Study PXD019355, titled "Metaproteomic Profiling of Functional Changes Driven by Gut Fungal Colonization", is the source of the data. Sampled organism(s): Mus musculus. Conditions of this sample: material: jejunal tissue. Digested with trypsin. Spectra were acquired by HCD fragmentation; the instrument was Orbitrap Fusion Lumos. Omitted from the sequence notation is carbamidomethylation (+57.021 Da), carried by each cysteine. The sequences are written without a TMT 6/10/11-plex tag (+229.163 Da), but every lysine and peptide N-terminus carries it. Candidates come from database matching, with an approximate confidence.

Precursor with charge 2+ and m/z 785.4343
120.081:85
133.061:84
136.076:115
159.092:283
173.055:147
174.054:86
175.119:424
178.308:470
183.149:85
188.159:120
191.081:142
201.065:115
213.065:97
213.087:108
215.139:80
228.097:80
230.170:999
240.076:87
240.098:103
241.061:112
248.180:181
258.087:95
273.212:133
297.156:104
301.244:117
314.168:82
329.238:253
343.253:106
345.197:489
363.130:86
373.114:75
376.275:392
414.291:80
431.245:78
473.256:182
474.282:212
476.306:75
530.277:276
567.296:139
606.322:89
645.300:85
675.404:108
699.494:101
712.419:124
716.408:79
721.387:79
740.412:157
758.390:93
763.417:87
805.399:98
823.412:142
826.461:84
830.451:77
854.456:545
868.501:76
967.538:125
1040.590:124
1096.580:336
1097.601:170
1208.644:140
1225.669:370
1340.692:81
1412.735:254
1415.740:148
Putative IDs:
  DQGPLNIEWLR 99%
Formula: C68[13C]4H113N18[15N]O20; Theoretical neutral mass: 1568.8514 Da; Precursor error: +1.7 ppm; Bonds covered: 8 of 10; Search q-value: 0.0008; Protein's organism: Mus musculus; Neutral mass: 1568.854 Da
Explained peaks: 175.119: y1, 474.282: y3, 716.408: y5, 830.451: y6, 1040.590: y8, 1097.601: y9, 1225.669: y10, 345.197: b1, 473.256: b2, 530.277: b3, 740.412: b5, 854.456: b6, 967.538: b7, 1096.580: b8, 1208.644: y10-NH3, 712.419: a5, 826.461: a6, 159.092: imm W, 230.170: tag ion